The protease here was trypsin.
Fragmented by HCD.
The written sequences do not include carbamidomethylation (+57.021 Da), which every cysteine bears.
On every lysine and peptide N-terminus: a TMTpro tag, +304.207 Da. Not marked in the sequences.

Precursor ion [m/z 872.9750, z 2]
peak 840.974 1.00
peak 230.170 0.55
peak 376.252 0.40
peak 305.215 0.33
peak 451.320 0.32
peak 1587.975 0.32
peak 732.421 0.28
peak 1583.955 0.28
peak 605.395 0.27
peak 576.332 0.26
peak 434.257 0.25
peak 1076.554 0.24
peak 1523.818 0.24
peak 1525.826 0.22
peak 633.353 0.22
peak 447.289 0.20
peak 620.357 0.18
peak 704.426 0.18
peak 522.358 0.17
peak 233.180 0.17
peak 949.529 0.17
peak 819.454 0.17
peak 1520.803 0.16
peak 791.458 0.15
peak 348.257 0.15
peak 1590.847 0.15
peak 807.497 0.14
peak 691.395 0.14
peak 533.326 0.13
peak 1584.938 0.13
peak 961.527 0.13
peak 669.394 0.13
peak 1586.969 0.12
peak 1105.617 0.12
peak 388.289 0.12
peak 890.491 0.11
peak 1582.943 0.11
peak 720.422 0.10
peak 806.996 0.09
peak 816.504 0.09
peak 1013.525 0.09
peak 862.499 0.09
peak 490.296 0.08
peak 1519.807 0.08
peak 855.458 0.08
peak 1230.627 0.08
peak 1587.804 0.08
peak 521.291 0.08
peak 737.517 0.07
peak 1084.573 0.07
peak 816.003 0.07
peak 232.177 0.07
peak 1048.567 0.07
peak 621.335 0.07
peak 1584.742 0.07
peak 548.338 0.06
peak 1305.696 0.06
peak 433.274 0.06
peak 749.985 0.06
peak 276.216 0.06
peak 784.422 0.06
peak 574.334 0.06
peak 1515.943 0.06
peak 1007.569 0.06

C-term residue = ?
Lysine [K].

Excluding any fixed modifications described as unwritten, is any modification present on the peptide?
Yes. Present: oxidation on M10.

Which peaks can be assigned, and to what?
  305.22 whole tag
  348.26 a_1
  376.25 b_1
  447.29 b_2
  451.32 y_1
  522.36 y_2
  548.34 a_3
  576.33 b_3
  605.40 y_3-CH4SO
  633.35 b_4
  669.39 y_3
  704.43 a_5
  720.42 y_4-CH4SO
  732.42 b_5
  784.42 y_4
  791.46 a_6
  819.45 b_6
  840.97 precursor-CH4SO^2+
  855.46 y_5
  862.50 a_7
  890.49 b_7
  949.53 y_7-CH4SO
  961.53 b_8
  1013.53 y_7
  1048.57 a_9
  1076.55 b_9
  1105.62 y_9-CH4SO
  1230.63 b_11-CH4SO
  1305.70 y_11-CH4SO

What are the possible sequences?
* AAEGVSAADM[Oxidation]AK | high

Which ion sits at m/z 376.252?
The signal at m/z 376.252 corresponds to b_1, namely the first residue (A), charge 1+.

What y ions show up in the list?
y1, y2, y3, y4, y5 and y7.

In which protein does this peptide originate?
RNA-binding protein 28 (RBM28, Q9NW13, Homo sapiens), residues 454 to 465.